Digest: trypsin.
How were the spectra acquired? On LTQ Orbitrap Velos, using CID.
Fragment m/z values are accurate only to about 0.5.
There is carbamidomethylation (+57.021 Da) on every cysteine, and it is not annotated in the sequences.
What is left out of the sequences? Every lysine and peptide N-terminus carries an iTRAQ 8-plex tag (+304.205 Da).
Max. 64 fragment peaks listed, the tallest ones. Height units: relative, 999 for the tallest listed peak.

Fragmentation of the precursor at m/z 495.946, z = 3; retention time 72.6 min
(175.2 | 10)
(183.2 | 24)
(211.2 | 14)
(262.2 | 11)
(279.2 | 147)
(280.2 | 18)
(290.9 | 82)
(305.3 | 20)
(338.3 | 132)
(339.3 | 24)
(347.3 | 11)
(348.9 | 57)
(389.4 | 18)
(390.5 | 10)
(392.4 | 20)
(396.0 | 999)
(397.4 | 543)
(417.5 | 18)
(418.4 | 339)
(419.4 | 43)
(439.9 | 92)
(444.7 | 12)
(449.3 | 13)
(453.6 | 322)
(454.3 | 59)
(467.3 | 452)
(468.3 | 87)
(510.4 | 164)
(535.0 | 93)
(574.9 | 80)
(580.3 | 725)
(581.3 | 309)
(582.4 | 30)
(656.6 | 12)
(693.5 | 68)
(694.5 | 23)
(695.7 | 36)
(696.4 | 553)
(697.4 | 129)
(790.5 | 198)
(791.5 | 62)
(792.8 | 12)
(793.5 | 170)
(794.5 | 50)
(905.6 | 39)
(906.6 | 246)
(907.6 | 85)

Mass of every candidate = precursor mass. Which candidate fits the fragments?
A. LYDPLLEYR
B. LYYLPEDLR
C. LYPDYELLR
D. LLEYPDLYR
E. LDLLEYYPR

Candidate A, LYDPLLEYR. Count of matched b and y ions: 16 for A, 6 for B, 9 for C, 4 for D and 3 for E.

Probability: 99%
Labelled peaks:
y4^2+: 290.9
y2: 338.3
b3^2+: 348.9
y6^2+: 396.0
b4^2+: 397.4
b1: 418.4
b1 M+1: 419.4
y7^2+: 453.6
y3: 467.3
y3 M+1: 468.3
b6^2+: 510.4
y8^2+: 535.0
b7^2+: 574.9
y4: 580.3
y5: 693.5
y5 M+1: 694.5
b3: 696.4
b3 M+1: 697.4
y6: 790.5
y6 M+1: 791.5
b4: 793.5
b4 M+1: 794.5
y7: 905.6
b5: 906.6
b5 M+1: 907.6